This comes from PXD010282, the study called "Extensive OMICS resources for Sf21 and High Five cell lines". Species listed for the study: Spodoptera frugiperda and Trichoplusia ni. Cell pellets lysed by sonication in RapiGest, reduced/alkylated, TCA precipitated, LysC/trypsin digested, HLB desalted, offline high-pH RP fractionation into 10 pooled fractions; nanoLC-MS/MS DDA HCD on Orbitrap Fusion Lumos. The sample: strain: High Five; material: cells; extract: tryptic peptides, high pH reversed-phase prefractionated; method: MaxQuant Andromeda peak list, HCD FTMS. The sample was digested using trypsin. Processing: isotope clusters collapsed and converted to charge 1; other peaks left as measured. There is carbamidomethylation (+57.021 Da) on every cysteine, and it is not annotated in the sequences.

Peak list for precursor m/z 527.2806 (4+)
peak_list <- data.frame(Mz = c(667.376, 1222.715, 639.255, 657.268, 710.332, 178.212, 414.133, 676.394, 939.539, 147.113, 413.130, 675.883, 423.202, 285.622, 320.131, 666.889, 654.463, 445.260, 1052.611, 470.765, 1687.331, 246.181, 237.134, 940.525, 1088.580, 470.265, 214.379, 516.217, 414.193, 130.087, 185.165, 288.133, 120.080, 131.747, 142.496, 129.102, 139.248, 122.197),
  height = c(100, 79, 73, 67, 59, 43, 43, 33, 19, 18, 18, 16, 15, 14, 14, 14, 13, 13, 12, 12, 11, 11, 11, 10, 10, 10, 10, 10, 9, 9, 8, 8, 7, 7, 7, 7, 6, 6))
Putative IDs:
- VHGEM[Oxidation]SVQGLIDHLNTLVK - 99%
Molecular formula: C91H152N26O29S | Calculated monoisotopic mass: 2105.0939 Da | Precursor error: -0.3 ppm | Share of listed intensity explained: 67% | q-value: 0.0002 | Organism: Trichoplusia ni | Precursor neutral mass: 2105.093 Da | Order not fixed by the main ion series: V1-H2, G3-E4, G9-L10, D12-H13, L14-L17
Identified fragments:
* 667.376 = y12-NH3^2
* 1222.715 = y11
* 639.255 = b6-H2O
* 657.268 = b6
* 710.332 = b13^2
* 939.539 = y8
* 147.113 = y1
* 675.883 = y12^2
* 423.202 = b4
* 285.622 = b5^2
* 320.131 = b6-H2O^2
* 666.889 = y12-H2O^2
* 1052.611 = y9
* 470.765 = y8^2+i
* 246.181 = y2
* 237.134 = b2
* 470.265 = y8^2
* 130.087 = y1-NH3
* 129.102 = y1-H2O